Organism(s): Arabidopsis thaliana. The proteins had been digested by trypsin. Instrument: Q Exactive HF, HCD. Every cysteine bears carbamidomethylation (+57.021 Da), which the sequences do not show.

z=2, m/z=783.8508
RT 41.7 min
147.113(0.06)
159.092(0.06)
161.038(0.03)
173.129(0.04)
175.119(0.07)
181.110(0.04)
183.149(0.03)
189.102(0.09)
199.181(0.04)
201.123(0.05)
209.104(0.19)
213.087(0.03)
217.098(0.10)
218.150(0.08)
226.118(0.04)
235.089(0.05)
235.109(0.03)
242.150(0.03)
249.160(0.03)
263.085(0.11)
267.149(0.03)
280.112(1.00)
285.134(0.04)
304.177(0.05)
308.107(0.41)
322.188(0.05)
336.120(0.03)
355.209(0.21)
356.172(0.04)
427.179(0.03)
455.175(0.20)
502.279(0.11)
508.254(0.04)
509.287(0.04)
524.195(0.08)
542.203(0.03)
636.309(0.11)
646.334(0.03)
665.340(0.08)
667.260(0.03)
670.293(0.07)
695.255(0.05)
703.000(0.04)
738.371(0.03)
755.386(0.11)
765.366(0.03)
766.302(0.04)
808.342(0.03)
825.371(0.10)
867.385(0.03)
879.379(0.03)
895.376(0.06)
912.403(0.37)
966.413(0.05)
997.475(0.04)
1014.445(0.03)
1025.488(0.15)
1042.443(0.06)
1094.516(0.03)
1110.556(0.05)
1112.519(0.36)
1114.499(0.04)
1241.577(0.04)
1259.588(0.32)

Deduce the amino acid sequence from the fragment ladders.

Taking the precursor at m/z 783.8508 with its charge of 2+, we get a neutral mass of 1565.687 Da.

Reading the y ions from the C-terminus, with water plus a proton (19.018) as the start:
y1 147.113: +128.095 = K
y2 218.150: +71.037 = A
y3 355.209: +137.059 = H
y4 502.279: +147.070 = F
y5 665.340: +163.061 = Y
y6 825.371: +160.031 = C(+57.02)
y7 912.403: +87.032 = S
y8 1025.488: +113.085 = L/I
y9 1112.519: +87.031 = S
y10 1259.588: +147.069 = F
Remainder from the last y ion to MH+: 307.11 = a gap (could be C(+57.02) + F, in either order)

With a proton (1.007) as the starting point, the b ladder from the N-terminus reads:
b2 308.107: +307.100 = a gap (could be C(+57.02) + F, in either order)
b3 455.175: +147.068 = F
b4 542.203: +87.028 = S

The steps fix {307.100}FSLSCYFHAK, where a mass stands for residues that they leave open. L = Leu or Ile.

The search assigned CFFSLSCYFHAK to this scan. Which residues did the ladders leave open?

The gap of 307.100 is C[Carbamidomethyl]F, calculated 307.099.
Total: 1565.680 Da calculated, 1565.687 Da from the precursor.

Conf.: firm, 99%
Fragment matches:
- 147.113: y1
- 181.110: internal HA-CO
- 201.123: y2-NH3
- 209.104: internal HA
- 217.098: internal FS-H2O
- 218.150: y2
- 235.109: internal FS
- 280.112: a2
- 285.134: internal FH
- 308.107: b2
- 355.209: y3
- 356.172: internal FHA
- 427.179: a3
- 455.175: b3
- 502.279: y4
- 524.195: b4-H2O
- 542.203: b4
- 665.340: y5
- 808.342: y6-NH3
- 825.371: y6
- 895.376: y7-NH3
- 912.403: y7
- 1025.488: y8
- 1094.516: y9-H2O
- 1112.519: y9
- 1241.577: y10-H2O
- 1259.588: y10